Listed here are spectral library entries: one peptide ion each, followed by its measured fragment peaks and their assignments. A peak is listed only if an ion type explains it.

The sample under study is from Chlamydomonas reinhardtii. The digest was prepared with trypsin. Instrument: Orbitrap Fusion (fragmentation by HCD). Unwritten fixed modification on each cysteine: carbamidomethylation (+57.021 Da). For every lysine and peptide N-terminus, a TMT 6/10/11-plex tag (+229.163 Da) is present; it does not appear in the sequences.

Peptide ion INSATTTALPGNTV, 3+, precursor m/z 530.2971
118.09 23 y1
155.08 32 int. PG
201.12 12 y2-H2O
216.10 12 int. NT
219.13 22 y2
230.17 33 tag ion
269.12 65 int. PGN
315.16 13 y3-H2O
343.25 19 b1
370.17 26 int. PGNT
457.30 29 b2
469.24 52 y5-H2O
470.23 35 y5-NH3
487.25 56 y5
526.32 27 b3-H2O
544.33 78 b3
587.37 16 a4
600.34 19 y6
615.37 100 b4
698.40 30 b5-H2O
716.41 62 b5
799.46 31 b6-H2O
817.46 26 b6
900.50 26 b7-H2O
918.51 16 b7
971.53 22 b8-H2O
989.55 53 b8
1084.63 11 b9-H2O
1102.62 32 b9
Confidence: 0.99

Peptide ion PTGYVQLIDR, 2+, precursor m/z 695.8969
158.09 4 y1-NH3
175.12 72 y1
230.17 100 tag ion
273.12 12 y2-NH3
386.21 5 y3-NH3
400.28 4 a2
428.27 8 b2
485.29 8 b3
516.32 6 y4
620.36 7 a4
644.37 6 y5
648.36 35 b4
686.90 21 prec-H2O 2+
719.43 4 a5
743.45 7 y6
747.43 33 b5
875.48 54 b6
906.52 7 y7
963.53 21 y8
988.57 36 b7
1064.58 15 y9
1101.65 12 b8
1216.68 64 b9
Confidence: 0.99

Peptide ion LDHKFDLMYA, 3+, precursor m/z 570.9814
104.05 6 immonium M
110.07 3 immonium H
120.08 4 immonium F
136.08 48 immonium Y
230.17 12 tag ion
253.12 18 y2
298.17 7 b3 2+
343.25 2 b1
384.16 2 y3
458.28 11 b2
476.80 11 b4 2+
550.34 4 b5 2+
607.85 100 b6 2+
664.39 66 b7 2+
729.92 42 b8 2+
757.42 3 int. DHKF
811.45 2 b9 2+
Confidence: 0.99